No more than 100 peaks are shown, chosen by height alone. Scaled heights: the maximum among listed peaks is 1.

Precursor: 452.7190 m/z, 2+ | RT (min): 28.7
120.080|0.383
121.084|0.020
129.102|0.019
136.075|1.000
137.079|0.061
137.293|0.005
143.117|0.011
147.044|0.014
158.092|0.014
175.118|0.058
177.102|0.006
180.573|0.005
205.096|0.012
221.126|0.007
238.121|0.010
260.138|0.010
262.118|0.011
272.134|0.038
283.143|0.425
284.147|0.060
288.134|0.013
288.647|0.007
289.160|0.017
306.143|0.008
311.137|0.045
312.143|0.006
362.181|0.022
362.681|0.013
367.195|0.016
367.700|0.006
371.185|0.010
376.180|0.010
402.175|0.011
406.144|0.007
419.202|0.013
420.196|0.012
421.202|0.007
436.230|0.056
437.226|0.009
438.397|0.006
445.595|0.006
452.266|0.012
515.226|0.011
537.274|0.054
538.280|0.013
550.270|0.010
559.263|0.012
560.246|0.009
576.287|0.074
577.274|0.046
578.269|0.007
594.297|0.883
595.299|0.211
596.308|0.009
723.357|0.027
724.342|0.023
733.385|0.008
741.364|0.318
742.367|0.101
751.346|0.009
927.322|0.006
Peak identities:
mz,ion
120.080,immonium F
121.084,immonium F 13C
136.075,immonium Y
137.079,immonium Y 13C
158.092,y1-17
175.118,y1
177.102,int. FG-28
205.096,int. FG
260.138,y4-18^2
262.118,int. FN
272.134,y2-17
283.143,a2
284.147,a2 13C
288.134,int. FGT-18
288.647,y5-18^2
289.160,y2
306.143,int. FGT
311.137,b2
312.143,b2 13C
362.181,y6-18^2
362.681,y6-18^2 13C
371.185,y6^2
419.202,y3-17
436.230,y3
537.274,y4
538.280,y4 13C
576.287,y5-18
577.274,y5-17
594.297,y5
595.299,y5 13C
596.308,y5 13C2
723.357,y6-18
724.342,y6-17
741.364,y6
742.367,y6 13C
Candidate sequences:
  YFGTFNR 99%
Elemental formula: C43H57N11O11
Calculated mass: 903.4239 Da
Intensity explained: 94%
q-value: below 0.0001
Observed mass: 903.423 Da
Order not shown by the fragments: none

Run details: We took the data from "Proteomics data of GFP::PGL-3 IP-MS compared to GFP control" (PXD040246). The sample derives from Caenorhabditis elegans. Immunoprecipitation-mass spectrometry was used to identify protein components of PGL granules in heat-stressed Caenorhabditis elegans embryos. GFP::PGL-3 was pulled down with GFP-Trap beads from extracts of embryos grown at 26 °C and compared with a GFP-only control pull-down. The sample: material: embryos; treatment: heat stress (26 °C); extract: GFP-Trap immunoprecipitation. Proteolysis: trypsin. Note that the data were acquired on Orbitrap Exploris 480 with HCD fragmentation.